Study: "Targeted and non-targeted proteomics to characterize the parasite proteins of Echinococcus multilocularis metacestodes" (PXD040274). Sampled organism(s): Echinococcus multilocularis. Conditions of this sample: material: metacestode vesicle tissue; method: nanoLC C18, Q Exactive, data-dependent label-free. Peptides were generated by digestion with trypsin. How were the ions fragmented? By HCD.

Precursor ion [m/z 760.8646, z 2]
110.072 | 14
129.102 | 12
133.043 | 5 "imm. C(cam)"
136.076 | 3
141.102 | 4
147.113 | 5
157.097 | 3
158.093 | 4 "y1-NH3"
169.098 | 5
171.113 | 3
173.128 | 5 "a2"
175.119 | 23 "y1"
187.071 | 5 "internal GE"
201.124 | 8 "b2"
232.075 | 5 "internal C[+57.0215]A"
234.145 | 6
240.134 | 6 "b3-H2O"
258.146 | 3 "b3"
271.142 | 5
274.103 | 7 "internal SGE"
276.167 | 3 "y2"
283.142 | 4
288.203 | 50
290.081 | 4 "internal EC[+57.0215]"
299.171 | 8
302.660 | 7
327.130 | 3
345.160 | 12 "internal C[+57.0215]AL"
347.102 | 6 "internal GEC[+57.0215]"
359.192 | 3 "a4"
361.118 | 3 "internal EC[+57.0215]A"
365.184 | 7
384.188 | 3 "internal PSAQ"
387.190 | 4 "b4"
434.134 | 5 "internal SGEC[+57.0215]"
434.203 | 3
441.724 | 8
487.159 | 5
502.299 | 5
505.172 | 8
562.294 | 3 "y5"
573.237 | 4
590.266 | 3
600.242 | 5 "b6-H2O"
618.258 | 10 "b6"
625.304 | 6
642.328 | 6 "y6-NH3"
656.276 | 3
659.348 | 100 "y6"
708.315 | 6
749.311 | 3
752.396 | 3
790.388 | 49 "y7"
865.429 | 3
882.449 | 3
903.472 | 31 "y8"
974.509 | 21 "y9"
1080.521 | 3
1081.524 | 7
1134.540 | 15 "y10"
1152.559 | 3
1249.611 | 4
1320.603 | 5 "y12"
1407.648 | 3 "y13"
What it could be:
  ISGEC[+57.0215]ALMPSAQTR (0.99)
Theoretical neutral mass: 1519.7123 Da
Mass error: +1.5 ppm
Share of listed intensity explained: 62%
Cleavages seen: 11 of 13
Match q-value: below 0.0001
Protein match: Ubiquitin-conjugating enzyme E2 Z (EmuJ_000260000, A0A087W2D0)
Residues: 12-25
Observed mass: 1519.715 Da